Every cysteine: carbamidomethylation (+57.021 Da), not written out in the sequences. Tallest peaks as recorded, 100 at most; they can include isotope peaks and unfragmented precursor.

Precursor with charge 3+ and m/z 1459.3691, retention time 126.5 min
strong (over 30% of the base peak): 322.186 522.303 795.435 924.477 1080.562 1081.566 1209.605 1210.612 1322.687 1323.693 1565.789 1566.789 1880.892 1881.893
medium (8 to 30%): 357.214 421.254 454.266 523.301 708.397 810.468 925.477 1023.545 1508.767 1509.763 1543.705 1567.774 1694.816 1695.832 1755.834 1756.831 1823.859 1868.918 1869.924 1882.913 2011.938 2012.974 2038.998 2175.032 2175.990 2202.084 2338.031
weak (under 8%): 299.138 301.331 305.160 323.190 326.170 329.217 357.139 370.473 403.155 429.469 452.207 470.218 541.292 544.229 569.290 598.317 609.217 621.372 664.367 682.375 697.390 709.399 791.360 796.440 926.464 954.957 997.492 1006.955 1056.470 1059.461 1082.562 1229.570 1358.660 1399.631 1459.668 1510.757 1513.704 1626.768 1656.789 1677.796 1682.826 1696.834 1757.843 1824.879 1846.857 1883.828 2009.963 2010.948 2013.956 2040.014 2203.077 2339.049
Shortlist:
  IVGSPDLKPETSESWELGLYYMGEEGWLEGVESSVTVFR (0.99)
Chemical formula: C198H295N45O65S
Monoisotopic mass: 4375.0882 Da
Precursor error: -0.6 ppm
Share of listed intensity explained: 84%
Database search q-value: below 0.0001
Protein: Colicin I receptor (cirA, P17315)
Residues: 441-479
Protein's organism: Escherichia coli
Measured neutral mass: 4375.085 Da
Stretches of unproven order: I1-S4, P9-E16, G18-L19, F38-R39
Ions assigned:
y2 +FR	322.186
y3 +V	421.254
y4 +T	522.303
y5 +V	621.372
y6 +S	708.397
y7 +S	795.435
y8 +E	924.477
y9 +V	1023.545
y10 +G	1080.562
y11 +E	1209.605
y12 +L	1322.687
y13 +W	1508.767
y14 +G	1565.789
y15 +E	1694.816
y16 +E	1823.859
y17 +G	1880.892
y18 +M	2011.938
y20 +YY	2338.031
b4	357.214
b5 +P	454.266
b6 +D	569.290
b7 +L	682.375
b8 +K	810.468
b16	1755.834
b17 +L	1868.918
b19 +GL	2038.998
b20 +Y	2202.084
y2-NH3	305.160
y15-NH3	1677.796
b7-H2O	664.367
b18-NH3²⁺	954.957
a4	329.217
a6	541.292
internal PDL	326.170
internal GSPD	357.139
y2 M+1	323.190
y4 M+1	523.301
y6 M+1	709.399
y7 M+1	796.440
y8 M+1	925.477
y10 M+1	1081.566
y10 M+2	1082.562
y11 M+1	1210.612
y12 M+1	1323.693
y13 M+1	1509.763
y13 M+2	1510.757
y14 M+1	1566.789
y15 M+1	1695.832
y15 M+2	1696.834
b16 M+1	1756.831
b16 M+2	1757.843
b17 M+1	1869.924
y17 M+1	1881.893
b19 M+1	2040.014
b20 M+1	2203.077
y20 M+1	2339.049

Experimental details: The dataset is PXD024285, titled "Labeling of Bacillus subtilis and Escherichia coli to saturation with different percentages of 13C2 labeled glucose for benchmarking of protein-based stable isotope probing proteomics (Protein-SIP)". The study's record names Escherichia coli and Bacillus subtilis subsp. subtilis 6051-HGW. Recorded for this sample: strain: K12; material: cells; medium: M9 minimal medium with glucose; treatment: glucose-2-13C labeling; dose: 0% 13C2 glucose (natural abundance). The protein sample was treated with trypsin for digestion. Tandem mass spectra were obtained on Q Exactive Plus by means of HCD fragmentation.